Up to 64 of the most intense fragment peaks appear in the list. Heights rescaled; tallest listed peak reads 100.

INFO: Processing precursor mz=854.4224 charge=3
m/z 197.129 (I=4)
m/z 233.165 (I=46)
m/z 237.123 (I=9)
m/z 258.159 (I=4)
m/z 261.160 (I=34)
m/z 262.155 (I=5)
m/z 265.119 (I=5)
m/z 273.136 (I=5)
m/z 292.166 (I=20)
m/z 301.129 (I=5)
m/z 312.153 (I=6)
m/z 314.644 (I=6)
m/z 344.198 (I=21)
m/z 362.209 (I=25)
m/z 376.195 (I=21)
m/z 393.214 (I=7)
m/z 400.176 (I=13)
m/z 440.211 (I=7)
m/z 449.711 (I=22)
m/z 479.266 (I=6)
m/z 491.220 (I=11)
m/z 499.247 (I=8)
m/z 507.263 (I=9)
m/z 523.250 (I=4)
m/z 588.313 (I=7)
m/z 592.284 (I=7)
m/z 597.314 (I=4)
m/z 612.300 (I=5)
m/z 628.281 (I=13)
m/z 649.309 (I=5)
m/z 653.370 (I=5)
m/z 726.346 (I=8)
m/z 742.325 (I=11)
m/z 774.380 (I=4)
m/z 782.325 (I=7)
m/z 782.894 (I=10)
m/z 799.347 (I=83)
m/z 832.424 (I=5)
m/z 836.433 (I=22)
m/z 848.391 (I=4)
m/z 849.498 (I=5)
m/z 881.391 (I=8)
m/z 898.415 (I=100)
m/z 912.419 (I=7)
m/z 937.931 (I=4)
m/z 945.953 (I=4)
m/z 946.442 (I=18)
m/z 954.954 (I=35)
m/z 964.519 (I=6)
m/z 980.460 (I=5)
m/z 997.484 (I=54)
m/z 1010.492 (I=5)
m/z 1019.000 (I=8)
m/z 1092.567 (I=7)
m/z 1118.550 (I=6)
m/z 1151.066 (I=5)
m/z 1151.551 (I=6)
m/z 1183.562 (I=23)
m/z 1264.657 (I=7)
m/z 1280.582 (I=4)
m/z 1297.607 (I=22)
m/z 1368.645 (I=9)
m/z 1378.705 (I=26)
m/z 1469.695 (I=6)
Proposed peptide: FLTYKPVDQTANWVVGNHDNSR (prob. 99%)
PTMs: none
Bond coverage: 18 of 21
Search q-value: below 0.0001
From protein: alpha-glucosidase (BmMal1, H9J0L9)
Protein positions: 347-368
Order not fixed by the main ion series: F1-L2, P6-V7, S21-R22
Annotated peaks: internal PV 197.129; a2 233.165; internal TY-CO 237.123; b2 261.160; y2 262.155; internal TY 265.119; internal NW-CO 273.136; internal YK 292.166; internal NW 301.129; y5^2 314.644; b3-H2O 344.198; b3 362.209; y3 376.195; internal TYK 393.214; y7^2 400.176; y8^2 449.711; y4 491.220; y9^2 499.247; b4-H2O 507.263; b10-H2O^2 588.313; y10^2 592.284; b10^2 597.314; internal PVDQTA 612.300; y5 628.281; y11^2 649.309; b5 653.370; y13-H2O^2 726.346; y6 742.325; b13-NH3^2 774.380; y7-NH3 782.325; b13^2 782.894; y7 799.347; b14^2 832.424; b7 849.498; y8-NH3 881.391; y8 898.415; y17-H2O^2 945.953; y17-NH3^2 946.442; y17^2 954.954; b8 964.519; y9-NH3 980.460; y9 997.484; y18-NH3^2 1010.492; y18^2 1019.000; b9 1092.567; y20^2 1151.066; y10 1183.562; b11 1264.657; y11-NH3 1280.582; y11 1297.607; y12 1368.645; b12 1378.705; y13 1469.695

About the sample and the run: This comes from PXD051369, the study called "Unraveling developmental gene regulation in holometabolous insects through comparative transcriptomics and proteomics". Source species: Bombyx mori. Peptides were generated by digestion with trypsin. Acquisition: HCD on Orbitrap Exploris 480.